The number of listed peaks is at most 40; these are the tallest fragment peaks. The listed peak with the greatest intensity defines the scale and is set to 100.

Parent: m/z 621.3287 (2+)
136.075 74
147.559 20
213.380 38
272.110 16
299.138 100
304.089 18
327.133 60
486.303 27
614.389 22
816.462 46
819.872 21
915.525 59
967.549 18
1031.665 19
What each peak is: {"imm Y": 136.075, "a2": 299.138, "b2": 327.133, "y4": 486.303, "y7": 816.462, "y8": 915.525}
Sequence: YYVSDKPNKK - strong
Formula: C57H88N14O17; Theoretical neutral mass: 1240.6452 Da; Share of listed intensity explained: 68%; Residues whose order the peaks leave open: S4-K6, P7-K10

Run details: The material is from Maribacter sp. MAR_2009_72. Sample conditions: strain: MAR_2009_72 (DSM 29384); material: cells; medium: HaHa_100V with 0.3 g/L casamino acids; treatment: galactose; dose: 2 g/L; time: harvest at OD600 0.25. Protein digestion was performed with trypsin. Fragmentation: HCD; instrument: Q Exactive HF.